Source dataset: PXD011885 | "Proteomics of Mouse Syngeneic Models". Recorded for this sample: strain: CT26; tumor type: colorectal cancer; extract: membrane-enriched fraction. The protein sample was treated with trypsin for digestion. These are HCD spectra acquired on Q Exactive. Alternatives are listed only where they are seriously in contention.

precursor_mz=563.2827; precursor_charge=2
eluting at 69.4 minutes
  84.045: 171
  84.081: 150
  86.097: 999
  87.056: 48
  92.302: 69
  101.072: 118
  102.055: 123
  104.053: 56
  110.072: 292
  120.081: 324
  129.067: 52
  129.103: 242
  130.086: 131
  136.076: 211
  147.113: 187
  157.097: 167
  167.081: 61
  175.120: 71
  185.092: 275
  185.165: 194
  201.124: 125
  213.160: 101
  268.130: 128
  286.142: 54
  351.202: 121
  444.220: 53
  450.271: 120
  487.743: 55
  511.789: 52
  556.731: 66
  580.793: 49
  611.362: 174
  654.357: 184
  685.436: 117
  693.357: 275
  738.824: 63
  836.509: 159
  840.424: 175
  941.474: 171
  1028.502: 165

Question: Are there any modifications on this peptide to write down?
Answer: No.

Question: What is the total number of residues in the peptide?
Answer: 11 residues.

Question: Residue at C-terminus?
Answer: Lysine, written K.

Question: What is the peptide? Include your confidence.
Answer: PSTFGGEVGFK (confidence 99%)

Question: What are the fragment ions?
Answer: 120.081 immonium F, 693.357 y7+, 185.092 b2+, 129.103 y1-H2O+, 147.113 y1+, 840.424 y8+, 84.045 immonium E-H2O, 941.474 y9+, 157.097 a2+, 1028.502 y10+, 84.081 immonium K-NH3, 130.086 y1-NH3+, 268.130 b3-H2O+, 102.055 immonium E, 351.202 y3+, 450.271 y4+, 167.081 b2-H2O+, 286.142 b3+

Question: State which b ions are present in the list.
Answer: b2 and b3.